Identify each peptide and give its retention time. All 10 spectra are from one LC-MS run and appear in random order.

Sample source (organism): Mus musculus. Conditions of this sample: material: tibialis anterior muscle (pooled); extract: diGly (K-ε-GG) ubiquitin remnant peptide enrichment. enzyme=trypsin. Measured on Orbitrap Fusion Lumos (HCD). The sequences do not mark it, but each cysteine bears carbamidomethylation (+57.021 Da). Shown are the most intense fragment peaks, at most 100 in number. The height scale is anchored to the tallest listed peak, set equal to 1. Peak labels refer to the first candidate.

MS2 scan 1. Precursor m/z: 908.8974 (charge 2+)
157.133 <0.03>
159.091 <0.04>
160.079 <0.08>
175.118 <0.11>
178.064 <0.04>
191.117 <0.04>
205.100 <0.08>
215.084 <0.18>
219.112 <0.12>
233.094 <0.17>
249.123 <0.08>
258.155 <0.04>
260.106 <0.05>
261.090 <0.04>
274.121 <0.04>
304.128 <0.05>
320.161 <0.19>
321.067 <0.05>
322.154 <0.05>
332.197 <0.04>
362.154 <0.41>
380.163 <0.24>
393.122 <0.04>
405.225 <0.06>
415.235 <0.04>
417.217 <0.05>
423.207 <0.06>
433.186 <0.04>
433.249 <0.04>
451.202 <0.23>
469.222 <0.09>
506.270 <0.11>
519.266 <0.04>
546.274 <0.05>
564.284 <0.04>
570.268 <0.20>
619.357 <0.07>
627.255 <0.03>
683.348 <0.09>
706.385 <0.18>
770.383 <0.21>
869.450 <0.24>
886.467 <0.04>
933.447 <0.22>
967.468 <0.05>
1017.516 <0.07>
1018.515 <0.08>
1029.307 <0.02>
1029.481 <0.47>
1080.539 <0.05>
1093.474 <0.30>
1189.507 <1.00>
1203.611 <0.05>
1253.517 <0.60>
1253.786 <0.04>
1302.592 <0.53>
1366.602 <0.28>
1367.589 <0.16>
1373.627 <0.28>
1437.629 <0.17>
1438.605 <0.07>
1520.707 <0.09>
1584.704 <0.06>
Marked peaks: y9-CH4SO at 1189.507; y9 at 1253.517; y10-CH4SO at 1302.592; y8-CH4SO at 1029.481; b3-H2O at 362.154; y8 at 1093.474; y10 at 1366.602; y11-CH4SO at 1373.627; y7-CH4SO at 869.450; b3 at 380.163; b4 at 451.202; y7 at 933.447; y6 at 770.383; y4 at 570.268; internal TFA at 320.161; y6-CH4SO at 706.385; b2-H2O at 215.084; b2 at 233.094; y11 at 1437.629; internal FA at 219.112; y4-CH4SO at 506.270; y1 at 175.118; y5 at 683.348; y3 at 469.222; y12-CH4SO at 1520.707; a2 at 205.100; internal TF at 249.123; y5-CH4SO at 619.357; a4 at 423.207; y3-CH4SO at 405.225; y12 at 1584.704; b5-H2O at 546.274; y2 at 322.154; internal CC at 321.067; internal LC at 274.121; y2-CH4SO at 258.155; internal FAL at 332.197; b5 at 564.284; internal FA-CO at 191.117; b4-H2O at 433.186; y9^2 at 627.255
Peptide call: MTFALCCYSLTFM[Oxidation]R
P(correct): 99%
RT (min): 70.6

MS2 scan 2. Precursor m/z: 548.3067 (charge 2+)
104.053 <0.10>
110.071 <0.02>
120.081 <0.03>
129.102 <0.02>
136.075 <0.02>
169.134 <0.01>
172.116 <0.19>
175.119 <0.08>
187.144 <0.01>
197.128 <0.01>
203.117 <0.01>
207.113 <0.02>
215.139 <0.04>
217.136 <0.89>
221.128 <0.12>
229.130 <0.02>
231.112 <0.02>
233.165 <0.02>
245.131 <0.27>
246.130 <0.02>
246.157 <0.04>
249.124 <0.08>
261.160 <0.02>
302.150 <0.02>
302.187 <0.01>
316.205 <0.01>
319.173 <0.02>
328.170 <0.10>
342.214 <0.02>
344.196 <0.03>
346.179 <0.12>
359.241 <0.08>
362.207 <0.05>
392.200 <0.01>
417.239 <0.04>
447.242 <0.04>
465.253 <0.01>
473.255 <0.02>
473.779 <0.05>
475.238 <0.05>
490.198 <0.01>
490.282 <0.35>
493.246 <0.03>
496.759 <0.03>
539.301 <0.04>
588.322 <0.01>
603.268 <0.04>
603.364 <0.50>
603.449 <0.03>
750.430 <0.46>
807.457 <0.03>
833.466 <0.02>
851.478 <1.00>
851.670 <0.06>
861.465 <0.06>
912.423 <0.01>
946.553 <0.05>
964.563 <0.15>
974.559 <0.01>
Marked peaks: y7 at 851.478; a2 at 217.136; y5 at 603.364; y6 at 750.430; y4 at 490.282; b2 at 245.131; y8 at 964.563; b3 at 346.179; internal TF-CO at 221.128; immonium M at 104.053; b3-H2O at 328.170; internal TF at 249.124; y1 at 175.119; y3 at 359.241; internal LTF at 362.207; y8-H2O at 946.553; b4-H2O at 475.238; y8-H2O^2 at 473.779; p-H2O^2 at 539.301; y2 at 246.157; y7-H2O^2 at 417.239; internal LT at 215.139; internal LTF-H2O at 344.196; b4 at 493.246; immonium F at 120.081; y7-H2O at 833.466; internal TF-H2O at 231.112; y3-NH3 at 342.214; internal FI-CO at 233.165; internal FI at 261.160; y2-NH3 at 229.130; y4-NH3 at 473.255; a4 at 465.253; internal LT-H2O at 197.128; internal FIM at 392.200; b5-H2O at 588.322; internal LT-CO at 187.144; y5^2 at 302.187
Peptide call: MLTFIMLAR
P(correct): 99%
RT (min): 74.6

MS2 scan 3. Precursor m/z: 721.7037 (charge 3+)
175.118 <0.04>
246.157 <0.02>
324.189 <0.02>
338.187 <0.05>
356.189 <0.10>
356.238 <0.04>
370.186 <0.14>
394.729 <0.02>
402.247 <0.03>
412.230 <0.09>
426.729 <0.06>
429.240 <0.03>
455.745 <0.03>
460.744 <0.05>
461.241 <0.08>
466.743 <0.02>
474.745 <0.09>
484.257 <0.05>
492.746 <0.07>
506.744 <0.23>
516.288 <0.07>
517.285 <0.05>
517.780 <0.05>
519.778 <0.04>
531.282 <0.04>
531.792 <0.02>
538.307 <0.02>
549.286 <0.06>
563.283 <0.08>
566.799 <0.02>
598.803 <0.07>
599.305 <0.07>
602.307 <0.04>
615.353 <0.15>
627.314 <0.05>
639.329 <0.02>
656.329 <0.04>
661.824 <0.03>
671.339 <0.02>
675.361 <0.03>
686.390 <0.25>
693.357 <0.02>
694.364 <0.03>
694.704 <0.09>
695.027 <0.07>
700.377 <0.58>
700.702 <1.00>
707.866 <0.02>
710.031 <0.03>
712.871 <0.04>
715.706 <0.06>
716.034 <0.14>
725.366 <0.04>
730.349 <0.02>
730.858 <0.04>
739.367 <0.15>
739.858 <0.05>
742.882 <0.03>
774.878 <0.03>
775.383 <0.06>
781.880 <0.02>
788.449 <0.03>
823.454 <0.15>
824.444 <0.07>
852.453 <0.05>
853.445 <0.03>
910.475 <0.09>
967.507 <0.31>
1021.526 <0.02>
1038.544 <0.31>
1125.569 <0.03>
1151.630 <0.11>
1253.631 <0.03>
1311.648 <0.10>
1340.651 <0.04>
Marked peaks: p-CH4SO^3 at 700.377; y11 at 1038.544; y10 at 967.507; y7 at 686.390; b8^2 at 506.744; b6 at 739.367; y6 at 615.353; y8 at 823.454; p-NH3^3 at 716.034; b6^2 at 370.186; y12 at 1151.630; y13 at 1311.648; y8^2 at 412.230; y9 at 910.475; b9^2 at 563.283; y5 at 516.288; b10^2 iso1 at 599.305; b10^2 at 598.803; b7^2 at 426.729; p-H2O^3 at 715.706; b14^2 iso1 at 775.383; b11^2 at 627.314; y10^2 at 484.257; b7 at 852.453; y11^2 at 519.778; y1 at 175.118; y13^2 at 656.329; b5 at 602.307; b12 at 1340.651; b13-NH3^2 at 730.858; y14^2 at 712.871; a3 at 356.238; b12-H2O^2 at 661.824; b14^2 at 774.878; y9^2 at 455.745; b7-CH4SO at 788.449; b11 at 1253.631; b9 at 1125.569; y4 at 402.247; y2 at 246.157; y11-NH3 at 1021.526; b5-CH4SO at 538.307; b13-H2O^2 at 730.349
Peptide call: RINM[Oxidation]AHLCIAGSHAVNGVAR
P(correct): 99%
RT (min): 38.9

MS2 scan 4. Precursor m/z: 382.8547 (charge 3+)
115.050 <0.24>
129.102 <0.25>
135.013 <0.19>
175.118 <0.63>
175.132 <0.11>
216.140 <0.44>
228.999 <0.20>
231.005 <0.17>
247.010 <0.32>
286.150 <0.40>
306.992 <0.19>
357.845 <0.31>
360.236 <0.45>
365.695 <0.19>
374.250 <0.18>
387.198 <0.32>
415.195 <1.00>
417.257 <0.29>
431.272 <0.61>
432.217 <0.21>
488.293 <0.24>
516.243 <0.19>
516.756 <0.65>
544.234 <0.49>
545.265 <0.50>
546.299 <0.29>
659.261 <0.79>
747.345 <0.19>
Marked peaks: b3 at 415.195; b5 at 659.261; y1 at 175.118; b4 at 544.234; b2 at 286.150; a3 at 387.198; y2 at 417.257; y3 at 488.293; a4 at 516.243
Peptide call: REEEDAK[GG]R
P(correct): 99%
RT (min): 0.0

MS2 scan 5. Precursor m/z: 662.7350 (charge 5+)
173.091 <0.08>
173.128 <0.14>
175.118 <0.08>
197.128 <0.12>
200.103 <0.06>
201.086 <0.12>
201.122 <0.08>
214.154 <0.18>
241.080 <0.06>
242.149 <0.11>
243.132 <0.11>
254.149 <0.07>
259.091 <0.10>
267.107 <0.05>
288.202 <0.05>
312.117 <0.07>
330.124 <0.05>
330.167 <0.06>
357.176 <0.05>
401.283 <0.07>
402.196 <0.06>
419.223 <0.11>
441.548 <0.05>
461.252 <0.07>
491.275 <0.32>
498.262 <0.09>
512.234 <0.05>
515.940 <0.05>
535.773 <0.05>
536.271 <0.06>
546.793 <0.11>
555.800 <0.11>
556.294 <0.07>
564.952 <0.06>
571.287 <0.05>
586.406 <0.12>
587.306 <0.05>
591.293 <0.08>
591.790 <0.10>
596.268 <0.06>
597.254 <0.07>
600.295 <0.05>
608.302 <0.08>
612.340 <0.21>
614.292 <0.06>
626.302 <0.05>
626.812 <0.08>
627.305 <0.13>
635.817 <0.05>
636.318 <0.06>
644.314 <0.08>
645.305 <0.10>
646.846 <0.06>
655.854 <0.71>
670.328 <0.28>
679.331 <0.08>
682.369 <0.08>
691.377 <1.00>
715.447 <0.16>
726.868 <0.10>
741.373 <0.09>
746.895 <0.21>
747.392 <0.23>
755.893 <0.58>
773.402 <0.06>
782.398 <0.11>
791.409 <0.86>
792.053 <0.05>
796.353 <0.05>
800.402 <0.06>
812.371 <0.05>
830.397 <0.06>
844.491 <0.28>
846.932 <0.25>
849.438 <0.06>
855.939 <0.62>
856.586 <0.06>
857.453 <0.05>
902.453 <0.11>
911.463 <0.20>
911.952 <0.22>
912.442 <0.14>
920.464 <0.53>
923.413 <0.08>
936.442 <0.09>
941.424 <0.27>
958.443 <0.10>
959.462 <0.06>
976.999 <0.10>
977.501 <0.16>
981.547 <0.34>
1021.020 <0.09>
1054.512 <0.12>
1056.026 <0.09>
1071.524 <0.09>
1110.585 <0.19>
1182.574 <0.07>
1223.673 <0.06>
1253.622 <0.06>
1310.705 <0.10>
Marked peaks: y12^2 at 691.377; y14^2 at 791.409; y11^2 at 655.854; y15^2 at 855.939; y13^2 at 755.893; y16^2 at 920.464; y8 at 981.547; y8^2 at 491.275; y7 at 844.491; b12-H2O^2 at 670.328; b8-NH3 at 941.424; y15-H2O^2 at 846.932; y13-NH3^2 at 747.392; y16-NH3^2 at 911.952; y13-H2O^2 at 746.895; y10^2 at 612.340; y16-H2O^2 at 911.463; y9 at 1110.585; a2 at 214.154; y17^2 iso1 at 977.501; y6 at 715.447; internal SL-CO at 173.128; b11-NH3^2 at 627.305; y5 at 586.406; internal EA at 201.086; b9-NH3 at 1054.512; b2 at 242.149; y9^2 at 555.800; y9-H2O^2 at 546.793; y14-H2O^2 at 782.398; internal EL at 243.132; y17^2 at 976.999; b8 at 958.443; b13-H2O^2 at 726.868; y11 at 1310.705; internal EE at 259.091; b10-NH3^2 at 591.790; y19^2 at 1056.026; b9 at 1071.524; b12^2 at 679.331; internal SL at 201.122; y12-H2O^2 at 682.369; y1 at 175.118; b10-H2O^2 at 591.293; b11-H2O^2 at 626.812; internal EA-CO at 173.091; b5-NH3 at 597.254; y3 at 401.283; b10-NH3 at 1182.574; y12^3 at 461.252; b11-NH3 at 1253.622; b5-H2O at 596.268; b11^2 iso1 at 636.318; y11-H2O^2 at 646.846; internal QA at 200.103; b14^2 at 800.402; internal EE-H2O at 241.080; internal SEL at 330.167; b9^2 at 536.271; y10 at 1223.673; y2 at 288.202; b10^2 at 600.295; b11^2 at 635.817; b3 at 357.176; internal EH at 267.107; b7-NH3 at 812.371
Peptide call: QIDQEKSELQASLEEAEASLEHEEGKILR
P(correct): 99%
RT (min): 70.7

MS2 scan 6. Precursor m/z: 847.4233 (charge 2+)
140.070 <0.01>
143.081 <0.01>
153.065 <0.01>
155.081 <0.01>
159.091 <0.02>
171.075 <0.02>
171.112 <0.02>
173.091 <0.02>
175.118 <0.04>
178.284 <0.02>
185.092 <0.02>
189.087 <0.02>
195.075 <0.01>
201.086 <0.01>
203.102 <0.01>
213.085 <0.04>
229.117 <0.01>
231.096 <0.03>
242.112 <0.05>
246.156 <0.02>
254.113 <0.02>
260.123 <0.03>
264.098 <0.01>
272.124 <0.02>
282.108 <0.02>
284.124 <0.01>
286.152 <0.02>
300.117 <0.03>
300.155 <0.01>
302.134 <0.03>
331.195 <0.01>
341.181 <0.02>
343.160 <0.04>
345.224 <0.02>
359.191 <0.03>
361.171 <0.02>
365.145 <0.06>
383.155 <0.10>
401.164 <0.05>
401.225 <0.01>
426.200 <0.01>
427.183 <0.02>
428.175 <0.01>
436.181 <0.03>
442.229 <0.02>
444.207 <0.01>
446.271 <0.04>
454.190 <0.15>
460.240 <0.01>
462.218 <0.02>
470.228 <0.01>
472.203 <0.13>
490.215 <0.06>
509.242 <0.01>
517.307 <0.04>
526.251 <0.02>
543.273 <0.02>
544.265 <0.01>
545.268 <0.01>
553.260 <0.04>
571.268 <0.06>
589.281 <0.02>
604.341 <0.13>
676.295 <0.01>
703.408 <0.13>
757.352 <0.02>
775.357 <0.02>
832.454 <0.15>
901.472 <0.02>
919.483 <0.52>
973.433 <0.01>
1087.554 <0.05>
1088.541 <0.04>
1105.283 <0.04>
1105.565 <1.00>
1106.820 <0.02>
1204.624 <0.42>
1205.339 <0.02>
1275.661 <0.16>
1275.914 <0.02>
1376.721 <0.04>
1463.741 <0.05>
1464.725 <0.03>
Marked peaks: y10 at 1105.565; y9 at 919.483; y11 at 1204.624; y12 at 1275.661; y8 at 832.454; y7 at 703.408; y6 at 604.341; b5-H2O at 472.203; b5 at 490.215; b6-H2O at 571.268; b4-H2O at 401.164; y14 at 1463.741; internal STA-H2O at 242.112; y10-H2O at 1087.554; y5 at 517.307; y1 at 175.118; y13 at 1376.721; y4 at 446.271; b2-H2O at 213.085; y10-NH3 at 1088.541; b3-H2O at 300.117; internal STA at 260.123; b2 at 231.096; internal STAV at 359.191; b7-H2O at 757.352; immonium W at 159.091; internal TSTA at 361.171; y9-H2O at 901.472; internal TS-H2O at 171.075; b6 at 589.281; y2 at 246.156; y3 at 345.224; internal TA at 173.091; b7 at 775.357; internal AV at 171.112; internal TS at 189.087; a5 at 462.218; internal VW at 286.152; a2 at 203.102; y9^2 at 460.240; internal EV at 229.117; b9-H2O at 973.433; internal TA-H2O at 155.081
Peptide call: ETSTAVWSEVSATVAR
P(correct): 99%
RT (min): 59.5

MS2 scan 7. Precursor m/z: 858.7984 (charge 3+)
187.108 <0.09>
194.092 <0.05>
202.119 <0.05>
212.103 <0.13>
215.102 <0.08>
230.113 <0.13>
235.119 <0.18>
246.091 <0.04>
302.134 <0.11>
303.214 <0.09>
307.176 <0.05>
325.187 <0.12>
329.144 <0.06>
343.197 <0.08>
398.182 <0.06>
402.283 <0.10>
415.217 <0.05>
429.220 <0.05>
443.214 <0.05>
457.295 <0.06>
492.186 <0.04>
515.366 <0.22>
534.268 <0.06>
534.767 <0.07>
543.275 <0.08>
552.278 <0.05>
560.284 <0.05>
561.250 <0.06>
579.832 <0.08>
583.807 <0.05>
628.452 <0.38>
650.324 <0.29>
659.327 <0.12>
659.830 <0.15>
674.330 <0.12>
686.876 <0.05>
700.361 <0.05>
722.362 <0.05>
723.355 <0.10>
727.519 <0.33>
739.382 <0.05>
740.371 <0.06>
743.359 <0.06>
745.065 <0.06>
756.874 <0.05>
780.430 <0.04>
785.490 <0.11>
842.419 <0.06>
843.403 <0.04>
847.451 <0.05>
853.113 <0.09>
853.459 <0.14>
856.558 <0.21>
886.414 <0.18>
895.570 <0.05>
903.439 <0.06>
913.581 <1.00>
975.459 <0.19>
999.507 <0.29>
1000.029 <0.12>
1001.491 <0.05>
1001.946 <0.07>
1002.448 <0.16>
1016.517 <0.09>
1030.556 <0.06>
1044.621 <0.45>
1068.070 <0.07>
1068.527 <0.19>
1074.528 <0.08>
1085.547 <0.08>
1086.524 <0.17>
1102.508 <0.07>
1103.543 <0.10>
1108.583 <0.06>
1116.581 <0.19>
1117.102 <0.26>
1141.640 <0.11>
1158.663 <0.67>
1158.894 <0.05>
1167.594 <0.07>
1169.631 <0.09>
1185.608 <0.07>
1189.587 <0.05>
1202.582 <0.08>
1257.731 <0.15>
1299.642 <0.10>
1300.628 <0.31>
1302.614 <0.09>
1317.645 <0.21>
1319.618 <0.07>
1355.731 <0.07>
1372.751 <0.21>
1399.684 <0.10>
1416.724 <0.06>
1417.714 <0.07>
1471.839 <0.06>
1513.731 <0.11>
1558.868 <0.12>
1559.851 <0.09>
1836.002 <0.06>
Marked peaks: y8 at 913.581; y10 at 1158.663; y9 at 1044.621; y5 at 628.452; y6 at 727.519; b11-NH3 at 1300.628; b11-H2O^2 at 650.324; y4 at 515.366; b11 at 1317.645; y7 at 856.558; y12 at 1372.751; y19^2 at 1116.581; internal PH at 235.119; b7-NH3 at 886.414; b9-NH3 at 1086.524; y11 at 1257.731; b11^2 iso1 at 659.830; b2 at 230.113; b2-H2O at 212.103; b3-H2O at 325.187; b11^2 at 659.327; y14 at 1558.868; internal PHYYL at 674.330; b13-NH3 at 1513.731; y10-NH3 at 1141.640; internal SVD at 302.134; b6-NH3 at 723.355; y3 at 402.283; b12-NH3 at 1399.684; b9 at 1103.543; b11-H2O at 1299.642; b8 at 1016.517; p-NH3^3 at 853.113; y2 at 303.214; internal SV at 187.108; y10^2 at 579.832; b9-H2O^2 at 543.275; b9-H2O at 1085.547; internal VD at 215.102; b3 at 343.197; y18^2 at 1068.070; b10-NH3 at 1185.608; y12-NH3 at 1355.731; y13 at 1471.839; b6 at 740.371; b12 at 1416.724; internal DVN at 329.144; internal PHY at 398.182; y8^2 at 457.295; b7 at 903.439; b7-H2O^2 at 443.214; b5-NH3 at 560.284; b9^2 at 552.278; b13-H2O^2 at 756.874; a2 at 202.119; y12^2 at 686.876; b6-H2O at 722.362; y8-H2O at 895.570; internal LSVD at 415.217; internal NM at 246.091
Peptide call: QTIPHYYLSVDVNMGEVLLVRK
P(correct): 99%
RT (min): 70.7

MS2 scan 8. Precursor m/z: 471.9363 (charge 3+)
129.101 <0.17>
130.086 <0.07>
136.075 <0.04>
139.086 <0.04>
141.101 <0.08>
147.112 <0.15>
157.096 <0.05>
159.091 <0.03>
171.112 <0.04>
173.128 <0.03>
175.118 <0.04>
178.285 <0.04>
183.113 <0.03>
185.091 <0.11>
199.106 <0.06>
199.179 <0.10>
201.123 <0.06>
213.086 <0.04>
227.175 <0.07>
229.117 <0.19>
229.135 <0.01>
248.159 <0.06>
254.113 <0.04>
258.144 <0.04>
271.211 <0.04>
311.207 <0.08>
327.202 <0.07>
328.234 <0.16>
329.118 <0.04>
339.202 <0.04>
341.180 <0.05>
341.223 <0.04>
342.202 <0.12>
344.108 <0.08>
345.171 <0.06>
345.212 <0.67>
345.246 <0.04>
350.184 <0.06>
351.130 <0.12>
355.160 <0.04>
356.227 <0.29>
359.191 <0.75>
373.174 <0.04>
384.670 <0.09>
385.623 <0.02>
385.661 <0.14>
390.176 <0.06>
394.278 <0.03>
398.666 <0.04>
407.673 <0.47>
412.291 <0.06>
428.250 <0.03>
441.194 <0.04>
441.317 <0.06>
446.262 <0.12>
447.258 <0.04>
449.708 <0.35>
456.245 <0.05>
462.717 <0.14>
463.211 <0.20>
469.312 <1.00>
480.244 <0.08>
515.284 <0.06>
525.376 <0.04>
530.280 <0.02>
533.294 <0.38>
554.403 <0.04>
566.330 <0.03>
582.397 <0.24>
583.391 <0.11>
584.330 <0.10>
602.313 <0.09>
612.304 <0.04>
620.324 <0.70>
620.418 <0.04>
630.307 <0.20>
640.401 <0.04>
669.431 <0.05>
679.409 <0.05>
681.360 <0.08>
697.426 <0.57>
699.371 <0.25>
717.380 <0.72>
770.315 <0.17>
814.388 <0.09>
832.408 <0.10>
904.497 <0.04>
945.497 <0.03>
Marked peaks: b3 at 469.312; y7^2 at 359.191; y7 at 717.380; y6 at 620.324; y3 at 345.212; b5 at 697.426; y5 at 533.294; b2 at 356.227; y7-H2O at 699.371; b4 at 582.397; internal LD at 229.117; y1-H2O at 129.101; a2 at 328.234; y1 at 147.112; y4 at 446.262; internal LLD at 342.202; internal PS at 185.091; y8 at 832.408; internal LL-CO at 199.179; y6-H2O at 602.313; y8-H2O at 814.388; y3-H2O at 327.202; internal LL at 227.175; y1-NH3 at 130.086; y5-H2O at 515.284; y7-H2O^2 at 350.184; y2 at 248.159; a3 at 441.317; internal TP at 199.106; internal LD-CO at 201.123; b5-H2O at 679.409; a5 at 669.431; internal PS-CO at 157.096; b2-NH3 at 339.202; internal PSST at 373.174; internal TP-CO at 171.112; a4 at 554.403; internal DP at 213.086; y5-H2O^2 at 258.144; y9 at 945.497; y4-H2O at 428.250
Peptide call: K[GG]LLLDPSSTPTK
P(correct): 99%
RT (min): 44.9

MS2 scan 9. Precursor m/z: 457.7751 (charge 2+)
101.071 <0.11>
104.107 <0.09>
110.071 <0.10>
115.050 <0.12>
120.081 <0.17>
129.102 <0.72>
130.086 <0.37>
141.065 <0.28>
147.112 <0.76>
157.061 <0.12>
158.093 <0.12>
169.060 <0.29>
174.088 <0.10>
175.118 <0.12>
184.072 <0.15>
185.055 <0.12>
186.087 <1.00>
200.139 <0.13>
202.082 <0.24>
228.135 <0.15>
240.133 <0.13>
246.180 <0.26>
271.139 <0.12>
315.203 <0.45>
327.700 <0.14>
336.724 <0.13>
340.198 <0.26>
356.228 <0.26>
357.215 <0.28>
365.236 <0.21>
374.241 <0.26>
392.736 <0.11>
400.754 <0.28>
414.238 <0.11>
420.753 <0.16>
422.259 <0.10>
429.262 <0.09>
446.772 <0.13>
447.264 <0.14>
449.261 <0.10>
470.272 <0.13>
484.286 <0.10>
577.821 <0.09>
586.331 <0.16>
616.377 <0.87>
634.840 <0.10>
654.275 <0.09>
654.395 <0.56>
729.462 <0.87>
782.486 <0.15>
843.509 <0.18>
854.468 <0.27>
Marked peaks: b2 at 186.087; y4 at 616.377; y5 at 729.462; y1 at 147.112; y1-H2O at 129.102; y1-NH3 at 130.086; b2-NH3 at 169.060; y3-NH3 at 357.215; y3-H2O at 356.228; y3 at 374.241; y2 at 246.180; y5^2 at 365.236; y6 at 843.509; internal NL at 228.135; internal NL-CO at 200.139; internal NLK[GG] at 470.272; a2 at 158.093; immonium Q at 101.071; internal LK[GG]Q at 484.286; y6^2 at 422.259; p-NH3^2 at 449.261
Peptide call: ANLK[GG]QVK
P(correct): 99%
RT (min): 20.7

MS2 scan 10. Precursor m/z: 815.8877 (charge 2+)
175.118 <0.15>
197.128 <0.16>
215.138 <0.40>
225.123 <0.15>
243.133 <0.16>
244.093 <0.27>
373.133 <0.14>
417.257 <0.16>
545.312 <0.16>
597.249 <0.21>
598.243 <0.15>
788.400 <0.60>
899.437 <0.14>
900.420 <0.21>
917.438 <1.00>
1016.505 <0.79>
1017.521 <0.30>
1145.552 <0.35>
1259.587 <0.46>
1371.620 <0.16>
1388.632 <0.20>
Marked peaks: y6 at 917.438; y7 at 1016.505; y5 at 788.400; y9 at 1259.587; a2 at 215.138; y8 at 1145.552; internal EN at 244.093; b5-H2O at 597.249; y6-NH3 at 900.420; y10 at 1388.632; b2 at 243.133; y3 at 545.312; y2 at 417.257; y10-NH3 at 1371.620; y1 at 175.118; b2-H2O at 225.123; internal ENE at 373.133; y6-H2O at 899.437
Peptide call: ELENEVENEQK[GG]R
P(correct): 99%
RT (min): 27.9